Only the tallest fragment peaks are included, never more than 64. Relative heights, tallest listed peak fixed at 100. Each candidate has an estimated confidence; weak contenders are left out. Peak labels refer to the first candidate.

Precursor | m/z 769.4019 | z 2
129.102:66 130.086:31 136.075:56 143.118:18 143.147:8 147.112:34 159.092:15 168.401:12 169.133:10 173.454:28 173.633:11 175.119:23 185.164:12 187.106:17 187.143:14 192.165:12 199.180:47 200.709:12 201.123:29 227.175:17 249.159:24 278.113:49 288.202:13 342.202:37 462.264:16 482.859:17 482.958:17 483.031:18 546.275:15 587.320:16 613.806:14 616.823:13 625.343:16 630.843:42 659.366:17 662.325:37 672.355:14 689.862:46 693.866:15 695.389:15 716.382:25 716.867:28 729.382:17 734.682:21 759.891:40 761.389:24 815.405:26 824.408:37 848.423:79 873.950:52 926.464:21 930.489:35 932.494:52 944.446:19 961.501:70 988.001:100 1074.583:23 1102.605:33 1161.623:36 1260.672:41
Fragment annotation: {"immonium Y": 136.08, "y1": 175.12, "b2": 278.11, "y13++": 630.84, "y7": 662.33, "y8": 761.39, "y9": 848.42, "y10": 961.50, "y11": 1074.58, "y12": 1161.62, "y13": 1260.67}
Candidates, best first:
1. YNVSLISVGNGTASR | confident
PTMs: none; Theoretical neutral mass: 1536.7896 Da; Precursor error: -0.2 ppm; Share of listed intensity explained: 28%; Backbone bonds with an ion: 8 of 14; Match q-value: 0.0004; From protein: Tex-like protein N-terminal domain protein (CLOSTASPAR_00923, C0CVC0); Location: 367-381; Protein's organism: [Clostridium] asparagiforme; Observed mass: 1536.789 Da; Order taken from the database: Y1-N2, G9-S14

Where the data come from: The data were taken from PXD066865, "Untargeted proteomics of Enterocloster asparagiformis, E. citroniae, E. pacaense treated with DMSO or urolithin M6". Protease used: trypsin. Mass spectrometer used: Orbitrap Fusion.